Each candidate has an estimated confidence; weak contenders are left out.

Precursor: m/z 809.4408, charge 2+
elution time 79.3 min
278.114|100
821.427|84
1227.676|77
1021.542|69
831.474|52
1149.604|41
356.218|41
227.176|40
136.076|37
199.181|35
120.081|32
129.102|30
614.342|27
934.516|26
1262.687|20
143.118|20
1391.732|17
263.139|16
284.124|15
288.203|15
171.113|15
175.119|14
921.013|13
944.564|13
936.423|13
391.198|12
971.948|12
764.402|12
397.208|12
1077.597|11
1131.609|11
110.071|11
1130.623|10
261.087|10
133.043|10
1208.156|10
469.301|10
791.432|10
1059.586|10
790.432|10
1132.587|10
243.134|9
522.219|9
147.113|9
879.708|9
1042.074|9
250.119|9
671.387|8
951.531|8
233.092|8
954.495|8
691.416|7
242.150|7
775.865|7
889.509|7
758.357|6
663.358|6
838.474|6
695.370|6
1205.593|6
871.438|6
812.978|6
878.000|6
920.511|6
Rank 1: YNLPADLPQFIQAK
Confidence: high
Alternative assignments: none
Modifications: none; Backbone bonds with an ion: 7 of 13; Protein: Nebulin (Neb, A0A571BF58); Organism: Mus musculus; Measured neutral mass: 1616.867 Da; Stretches of unproven order: Y1-N2, P8-A13
Labelled peaks:
278.114|100 [b2]
821.427|84 [?]
1227.676|77 [y11]
1021.542|69 [?]
831.474|52 [y7]
1149.604|41 [?]
356.218|41 [?]
227.176|40 [?]
136.076|37 [immonium Y]
199.181|35 [?]
120.081|32 [immonium F]
129.102|30 [y1-H2O]
614.342|27 [y11++]
934.516|26 [?]
1262.687|20 [?]
143.118|20 [?]
1391.732|17 [?]
263.139|16 [?]
284.124|15 [PAD internal]
288.203|15 [?]
171.113|15 [?]
175.119|14 [?]
921.013|13 [?]
944.564|13 [y8]
936.423|13 [?]
391.198|12 [b3]
971.948|12 [?]
764.402|12 [?]
397.208|12 [LPAD internal]
1077.597|11 [?]
1131.609|11 [?]
110.071|11 [?]
1130.623|10 [y10]
261.087|10 [b2-NH3]
133.043|10 [?]
1208.156|10 [?]
469.301|10 [?]
791.432|10 [?]
1059.586|10 [y9]
790.432|10 [?]
1132.587|10 [?]
243.134|9 [?]
522.219|9 [?]
147.113|9 [y1]
879.708|9 [?]
1042.074|9 [?]
250.119|9 [a2]
671.387|8 [?]
951.531|8 [?]
233.092|8 [?]
954.495|8 [?]
691.416|7 [?]
242.150|7 [?]
775.865|7 [?]
889.509|7 [?]
758.357|6 [?]
663.358|6 [?]
838.474|6 [?]
695.370|6 [?]
1205.593|6 [?]
871.438|6 [?]
812.978|6 [?]
878.000|6 [?]
920.511|6 [?]

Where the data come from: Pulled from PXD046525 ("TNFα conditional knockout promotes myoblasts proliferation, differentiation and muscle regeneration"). Taxonomy: Mus musculus. Experimental condition: material: primary myoblasts; genotype: floxed control (Tnf flox); time: 2 days differentiation; extract: nuclear protein fraction. Cleaved with trypsin. Instrument used: Orbitrap Exploris 480. Fragmentation used: HCD.